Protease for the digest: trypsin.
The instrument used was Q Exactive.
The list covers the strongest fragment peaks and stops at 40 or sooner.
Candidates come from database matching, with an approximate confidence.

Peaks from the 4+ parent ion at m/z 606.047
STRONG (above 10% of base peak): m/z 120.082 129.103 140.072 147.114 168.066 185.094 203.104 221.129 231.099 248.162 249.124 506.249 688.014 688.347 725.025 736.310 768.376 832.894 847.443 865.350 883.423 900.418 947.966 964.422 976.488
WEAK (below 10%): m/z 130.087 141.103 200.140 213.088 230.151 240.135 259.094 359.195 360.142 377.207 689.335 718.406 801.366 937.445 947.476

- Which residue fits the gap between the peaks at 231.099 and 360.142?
  Observed 129.043, residue mass 129.043, matched to glutamate (E).

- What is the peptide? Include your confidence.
  TEEPAKTEGTSGEKEEIVEETK
Confidence in the match: 0.99

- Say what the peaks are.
  - 203.104: a2+
- 231.099: b2+
- 129.103: y1-H2O+
- 248.162: y2+
- 688.347: y19+++ isotope
- 688.014: y19+++
- 768.376: y14++
- 883.423: y16++
- 976.488: y8+
- 147.114: y1+
- 847.443: y7+
- 506.249: y4+
- 832.894: y15++
- 900.418: b17-NH3++
- 130.087: y1-NH3+
- 360.142: b3+
- 230.151: y2-H2O+
- 259.094: int EE
- 213.088: b2-H2O+
- 359.195: y3-H2O+
- 200.140: int AK
- 689.335: y12++
- 377.207: y3+
- 718.406: y6+
- 947.476: y17++

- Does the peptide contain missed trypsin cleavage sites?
  The enzyme failed to cut after K6 and K14, giving a count of 2.